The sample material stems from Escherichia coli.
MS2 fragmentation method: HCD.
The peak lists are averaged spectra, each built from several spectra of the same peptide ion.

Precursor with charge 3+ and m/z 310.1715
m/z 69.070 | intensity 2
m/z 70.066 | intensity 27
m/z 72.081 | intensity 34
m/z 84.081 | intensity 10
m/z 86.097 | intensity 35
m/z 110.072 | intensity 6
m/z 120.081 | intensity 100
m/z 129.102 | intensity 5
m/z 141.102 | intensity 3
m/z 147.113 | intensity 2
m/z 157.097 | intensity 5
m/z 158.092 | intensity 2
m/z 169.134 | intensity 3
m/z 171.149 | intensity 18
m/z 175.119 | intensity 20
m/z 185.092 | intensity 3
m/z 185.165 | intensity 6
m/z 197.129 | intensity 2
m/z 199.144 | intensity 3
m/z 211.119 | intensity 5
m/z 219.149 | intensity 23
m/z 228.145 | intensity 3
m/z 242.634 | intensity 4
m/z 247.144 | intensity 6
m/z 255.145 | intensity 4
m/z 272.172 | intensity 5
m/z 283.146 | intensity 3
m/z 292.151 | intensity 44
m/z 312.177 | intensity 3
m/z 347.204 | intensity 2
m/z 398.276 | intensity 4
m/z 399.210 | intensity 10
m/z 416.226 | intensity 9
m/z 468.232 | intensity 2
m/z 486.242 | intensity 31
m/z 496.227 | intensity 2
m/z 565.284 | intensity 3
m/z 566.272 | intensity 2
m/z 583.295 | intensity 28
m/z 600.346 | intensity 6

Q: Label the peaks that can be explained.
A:
y_1 +R 175.119
y_2 +H 312.177
y_3 +S 399.210
y_4 +S 486.242
y_5 +P 583.295
y_5 2+ 292.151
b_2 +FV 247.144
y_1-NH3 158.092
y_4-H2O 468.232
y_5-H2O 565.284
y_5-NH3 566.272
y_5-H2O 2+ 283.146
a_2 219.149
int PS-CO 157.097
int VP-CO 169.134
int VV-CO 171.149
int PS 185.092
int VP 197.129
int VV 199.144
imm(P) 70.066
imm(V) 72.081
imm(H) 110.072
imm(F) 120.081

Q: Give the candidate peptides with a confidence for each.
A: FVVPSSHR
Estimated confidence: 99%

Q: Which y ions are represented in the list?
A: y1, y2, y3, y4 and y5.

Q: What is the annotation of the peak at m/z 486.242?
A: The ion y_4 accounts for m/z 486.242: the last 4 residues (SSHR), charge 1+.

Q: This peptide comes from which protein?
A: Respiratory nitrate reductase 1 beta chain (narH, P11349), residues 456 to 463.

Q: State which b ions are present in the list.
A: b2.